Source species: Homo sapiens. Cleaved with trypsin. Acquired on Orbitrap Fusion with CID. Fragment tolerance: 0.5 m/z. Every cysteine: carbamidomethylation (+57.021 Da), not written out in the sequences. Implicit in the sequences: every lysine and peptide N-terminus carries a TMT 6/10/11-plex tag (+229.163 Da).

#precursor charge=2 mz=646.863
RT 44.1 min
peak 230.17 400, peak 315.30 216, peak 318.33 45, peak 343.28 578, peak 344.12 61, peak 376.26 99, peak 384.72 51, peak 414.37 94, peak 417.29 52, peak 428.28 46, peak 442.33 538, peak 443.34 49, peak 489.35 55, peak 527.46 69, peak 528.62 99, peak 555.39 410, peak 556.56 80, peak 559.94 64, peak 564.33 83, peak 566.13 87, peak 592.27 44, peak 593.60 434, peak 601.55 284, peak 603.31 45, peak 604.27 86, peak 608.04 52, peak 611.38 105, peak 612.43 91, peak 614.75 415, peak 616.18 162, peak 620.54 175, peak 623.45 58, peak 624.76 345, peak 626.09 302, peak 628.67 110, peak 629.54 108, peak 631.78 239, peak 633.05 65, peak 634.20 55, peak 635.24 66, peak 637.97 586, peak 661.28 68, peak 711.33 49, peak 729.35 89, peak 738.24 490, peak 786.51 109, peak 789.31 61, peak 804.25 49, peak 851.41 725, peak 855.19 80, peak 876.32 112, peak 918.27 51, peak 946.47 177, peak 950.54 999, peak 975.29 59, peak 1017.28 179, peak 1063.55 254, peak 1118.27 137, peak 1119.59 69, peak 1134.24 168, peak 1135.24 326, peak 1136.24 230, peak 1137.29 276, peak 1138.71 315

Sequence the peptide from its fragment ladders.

The precursor's neutral mass is 1291.711 Da, given m/z 646.863 and charge 2+.

y ions in order from the C-terminus, measured from water plus a proton (19.018):
y? 564.33: +545.31 = unidentified residues
y? 738.24: +173.91 = a gap consistent with S + S
y? 851.41: +113.17 = L/I
y? 950.54: +99.13 = V
Whole peptide (MH+) minus the last y ion: 342.18 = L/I with the terminal +229.16

b ladder from the N-terminus, baseline proton = 1.007:
b1 343.28: +342.27 = L/I with the terminal +229.16
b2 442.33: +99.05 = V
b3 555.39: +113.06 = L/I
b5 729.35: +173.96 = a gap consistent with S + S
b6 786.51: +57.16 = G
b7 946.47: +159.96 = C(+57.02)
MH+ - H2O - last b ion: 328.24 = unidentified residues

Combined: LVL(173.96 Da)GC(328.24 Da). These steps give only the mass of each gap. Mass does not tell L from I, so L stands for either.

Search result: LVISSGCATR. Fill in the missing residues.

Gap 173.96 -> SS (174.064)
Gap 328.24 -> ATR (328.186)
The whole peptide comes to 1291.712 Da, against 1291.711 measured.

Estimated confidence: 0.99
Interpreted peaks: 315.30 [a1] | 343.28 [b1] | 414.37 [a2] | 417.29 [y8-18^2] | 442.33 [b2] | 443.34 [b2+i] | 489.35 [y4-18] | 527.46 [a3] | 555.39 [b3] | 556.56 [b3+i] | 564.33 [y5] | 637.97 [prec-18^2] | 711.33 [b5-18] | 729.35 [b5] | 738.24 [y7] | 786.51 [b6] | 851.41 [y8] | 946.47 [b7] | 950.54 [y9]